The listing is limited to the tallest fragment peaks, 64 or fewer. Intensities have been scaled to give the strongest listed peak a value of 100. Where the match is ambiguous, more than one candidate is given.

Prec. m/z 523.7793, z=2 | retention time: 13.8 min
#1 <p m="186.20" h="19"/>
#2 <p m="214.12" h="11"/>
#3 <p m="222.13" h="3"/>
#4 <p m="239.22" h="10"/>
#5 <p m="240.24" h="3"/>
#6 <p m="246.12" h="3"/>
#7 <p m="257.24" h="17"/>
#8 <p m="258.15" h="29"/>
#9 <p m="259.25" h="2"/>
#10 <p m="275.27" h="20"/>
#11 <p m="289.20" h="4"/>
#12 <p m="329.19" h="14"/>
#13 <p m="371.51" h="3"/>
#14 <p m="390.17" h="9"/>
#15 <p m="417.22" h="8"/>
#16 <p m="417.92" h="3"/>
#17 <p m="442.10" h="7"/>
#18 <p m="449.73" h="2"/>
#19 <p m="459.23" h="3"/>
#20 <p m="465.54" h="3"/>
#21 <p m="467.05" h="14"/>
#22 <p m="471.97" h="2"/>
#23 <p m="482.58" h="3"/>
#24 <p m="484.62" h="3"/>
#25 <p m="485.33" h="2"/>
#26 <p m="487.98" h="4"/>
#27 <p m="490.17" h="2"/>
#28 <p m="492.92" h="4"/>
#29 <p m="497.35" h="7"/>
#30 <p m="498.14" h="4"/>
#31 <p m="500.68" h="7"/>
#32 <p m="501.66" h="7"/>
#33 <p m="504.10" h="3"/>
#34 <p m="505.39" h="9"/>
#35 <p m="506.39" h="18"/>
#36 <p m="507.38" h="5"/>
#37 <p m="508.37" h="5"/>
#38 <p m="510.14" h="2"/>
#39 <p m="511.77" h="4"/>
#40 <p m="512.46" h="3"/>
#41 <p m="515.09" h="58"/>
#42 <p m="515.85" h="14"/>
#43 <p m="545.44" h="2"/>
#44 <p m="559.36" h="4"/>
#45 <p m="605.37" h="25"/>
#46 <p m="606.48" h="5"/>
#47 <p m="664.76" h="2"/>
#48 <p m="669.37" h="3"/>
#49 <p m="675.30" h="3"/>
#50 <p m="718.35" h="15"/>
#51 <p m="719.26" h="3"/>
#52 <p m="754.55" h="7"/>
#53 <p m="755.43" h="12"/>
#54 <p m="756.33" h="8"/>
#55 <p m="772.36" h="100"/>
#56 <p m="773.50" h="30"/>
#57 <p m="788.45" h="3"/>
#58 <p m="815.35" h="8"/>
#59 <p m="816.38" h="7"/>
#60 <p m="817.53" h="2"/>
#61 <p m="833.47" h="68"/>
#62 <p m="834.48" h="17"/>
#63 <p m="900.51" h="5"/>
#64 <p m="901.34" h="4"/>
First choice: NVDISKDQK (confident)
Mods: none
Formula: C43H75N13O17
Calculated monoisotopic mass: 1045.5404 Da
Error: +3.5 ppm
Matched intensity: 72%
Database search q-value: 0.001
Protein match: Glucose-regulated protein 78, putative (Tb11.02.5450, Q384Q5)
Order taken from the database: S5-K6
Peak identities:
a2 186.20
b2 214.12
y2-H2O 257.24
y2-NH3 258.15
y2 275.27
b3 329.19
y3 390.17
y7++ 417.22
y8++ 467.05
precursor-H2O++ 515.09
y5 605.37
y5 iso1 606.48
y6 718.35
y6 iso1 719.26
b7-NH3 755.43
b7 772.36
b7 iso1 773.50
y7-H2O 815.35
y7 833.47
y7 iso1 834.48
b8 900.51
b8 iso1 901.34

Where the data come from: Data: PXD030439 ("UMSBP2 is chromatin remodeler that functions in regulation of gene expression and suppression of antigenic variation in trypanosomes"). Sample source (organism): Trypanosoma brucei. Recorded for this sample: material: cell lysate; treatment: affinity pull-down with TbUMSBP2 bait; extract: high-salt eluate, SDS-PAGE gel band, tryptic digest. The protease used was trypsin. Instrument: LTQ Orbitrap, CID. Expect fragment mass errors of up to 0.5 m/z.